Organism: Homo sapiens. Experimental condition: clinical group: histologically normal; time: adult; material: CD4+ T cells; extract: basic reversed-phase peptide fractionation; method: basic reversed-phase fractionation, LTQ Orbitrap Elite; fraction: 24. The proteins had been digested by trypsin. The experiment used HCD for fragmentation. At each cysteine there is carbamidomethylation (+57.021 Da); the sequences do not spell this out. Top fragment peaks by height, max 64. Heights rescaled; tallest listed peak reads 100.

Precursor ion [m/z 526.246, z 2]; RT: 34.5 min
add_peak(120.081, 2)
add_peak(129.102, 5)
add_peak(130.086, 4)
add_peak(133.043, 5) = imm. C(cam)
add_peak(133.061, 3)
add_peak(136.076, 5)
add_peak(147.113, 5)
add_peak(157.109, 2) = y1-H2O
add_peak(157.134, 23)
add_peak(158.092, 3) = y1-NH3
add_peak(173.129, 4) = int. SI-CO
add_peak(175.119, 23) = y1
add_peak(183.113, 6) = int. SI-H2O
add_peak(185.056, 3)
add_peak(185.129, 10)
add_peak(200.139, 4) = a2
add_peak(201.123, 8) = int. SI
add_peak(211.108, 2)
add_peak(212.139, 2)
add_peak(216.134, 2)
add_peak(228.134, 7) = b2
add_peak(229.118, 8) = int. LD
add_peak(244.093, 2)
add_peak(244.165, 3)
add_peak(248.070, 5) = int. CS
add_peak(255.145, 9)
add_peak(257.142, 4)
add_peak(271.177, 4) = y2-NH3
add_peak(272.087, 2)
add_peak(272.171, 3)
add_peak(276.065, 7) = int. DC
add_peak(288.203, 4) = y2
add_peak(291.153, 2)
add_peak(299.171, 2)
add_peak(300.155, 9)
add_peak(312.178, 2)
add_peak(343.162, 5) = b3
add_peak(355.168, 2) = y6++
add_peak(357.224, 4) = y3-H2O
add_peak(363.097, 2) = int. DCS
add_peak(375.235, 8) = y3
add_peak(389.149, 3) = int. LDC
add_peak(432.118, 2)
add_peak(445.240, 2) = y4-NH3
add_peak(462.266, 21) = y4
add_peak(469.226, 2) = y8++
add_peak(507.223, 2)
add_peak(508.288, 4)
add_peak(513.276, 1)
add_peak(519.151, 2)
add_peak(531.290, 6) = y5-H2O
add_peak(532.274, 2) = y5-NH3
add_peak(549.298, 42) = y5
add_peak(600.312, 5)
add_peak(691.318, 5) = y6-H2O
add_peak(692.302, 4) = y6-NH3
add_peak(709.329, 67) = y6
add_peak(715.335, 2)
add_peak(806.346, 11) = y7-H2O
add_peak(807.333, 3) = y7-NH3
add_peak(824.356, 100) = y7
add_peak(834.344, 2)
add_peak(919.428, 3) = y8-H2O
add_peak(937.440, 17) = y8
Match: [Carbamyl]-ALDCSSSIR [0.99]
Elemental formula: C40H70N14O17S | Calculated monoisotopic mass: 1050.4764 Da | Share of listed intensity explained: 76% | Observed mass: 1050.477 Da | Residues the ladder does not order: none